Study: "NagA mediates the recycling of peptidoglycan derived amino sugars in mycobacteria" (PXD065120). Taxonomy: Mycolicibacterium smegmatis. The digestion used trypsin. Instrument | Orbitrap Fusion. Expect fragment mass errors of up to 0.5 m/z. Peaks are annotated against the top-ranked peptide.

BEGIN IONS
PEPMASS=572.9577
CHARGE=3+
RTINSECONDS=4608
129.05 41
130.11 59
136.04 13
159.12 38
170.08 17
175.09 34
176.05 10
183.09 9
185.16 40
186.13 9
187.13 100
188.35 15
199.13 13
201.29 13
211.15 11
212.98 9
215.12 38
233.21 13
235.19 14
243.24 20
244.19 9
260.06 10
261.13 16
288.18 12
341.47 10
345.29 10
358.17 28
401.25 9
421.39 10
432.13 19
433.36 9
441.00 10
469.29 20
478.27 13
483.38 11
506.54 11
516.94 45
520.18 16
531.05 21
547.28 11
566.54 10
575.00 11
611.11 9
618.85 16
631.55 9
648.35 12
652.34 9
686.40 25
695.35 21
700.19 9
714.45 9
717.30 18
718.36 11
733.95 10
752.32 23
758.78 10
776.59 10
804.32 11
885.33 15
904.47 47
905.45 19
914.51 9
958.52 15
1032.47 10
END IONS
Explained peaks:
a2+: 187.13
y8+: 904.47
y9++: 516.94
b2+: 215.12
y1+: 175.09
y12++: 695.35
y8+ M+1: 905.45
y4+: 520.18
y5+: 648.35
y9+: 1032.47
b13++: 714.45
Peptide matches:
1. DVLEDLKGAQQVMDR (99%)
Modifications: none; Elemental formula: C71H121N21O26S; Monoisotopic mass: 1715.8512 Da; Precursor mass error: +0.0 ppm; Share of listed intensity explained: 30%; Bonds covered: 8 of 14; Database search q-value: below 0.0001; Protein: Diol/glycerol dehydratase large subunit domain-containing protein (MSMEI_1510, I7FGK5); Residues: 464-478; Neutral mass: 1715.851 Da; Residues whose order the peaks leave open: D1-V2, E4-L6, G8-Q10, V12-M13